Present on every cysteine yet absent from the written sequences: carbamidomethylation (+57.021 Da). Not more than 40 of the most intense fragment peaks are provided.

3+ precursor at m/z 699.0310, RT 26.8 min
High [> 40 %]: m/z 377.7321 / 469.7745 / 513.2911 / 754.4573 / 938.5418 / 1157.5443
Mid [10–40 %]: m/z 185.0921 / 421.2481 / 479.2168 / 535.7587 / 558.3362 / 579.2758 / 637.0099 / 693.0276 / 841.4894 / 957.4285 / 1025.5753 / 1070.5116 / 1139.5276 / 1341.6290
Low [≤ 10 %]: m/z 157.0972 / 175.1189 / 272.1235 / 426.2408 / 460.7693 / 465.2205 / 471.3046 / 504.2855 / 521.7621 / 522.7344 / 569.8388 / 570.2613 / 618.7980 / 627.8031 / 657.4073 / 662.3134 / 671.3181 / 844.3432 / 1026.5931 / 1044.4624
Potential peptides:
- ADGGEREELLSPSPVSPAKR: 0.99
Formula: C88H147N27O32; Calculated monoisotopic mass: 2094.0705 Da; Precursor mass error: +0.3 ppm; Share of listed intensity explained: 94%; Backbone bonds with an ion: 11 of 19; Neutral mass: 2094.071 Da; Order not shown by the fragments: A1-D2, G3-E8, P17-K19
Peaks accounted for: int(SP-CO) 157.10; y1 175.12; int(SP) 185.09; int(SPS) 272.12; y7++ 377.73; y8++ 421.25; y9-H2O++ 460.77; y9++ 469.77; y4 471.30; b9++ 479.22; y10-H2O++ 504.29; y10++ 513.29; b10++ 535.76; y5 558.34; y11++ 569.84; b11++ 579.28; b12-H2O++ 618.80; b12++ 627.80; y18+++ 637.01; y6 657.41; b13-H2O++ 662.31; b13++ 671.32; precursor-H2O+++ 693.03; y7 754.46; y8 841.49; b8 844.34; y9 938.54; b9 957.43; y10 1025.58; b10 1070.51; b11-H2O 1139.53; b11 1157.54; b13 1341.63

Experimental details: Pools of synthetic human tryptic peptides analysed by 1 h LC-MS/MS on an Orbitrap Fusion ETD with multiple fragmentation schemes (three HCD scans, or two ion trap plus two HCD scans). Recorded for this sample: run type: standard. Fragmentation | HCD. Material: synthetic peptides.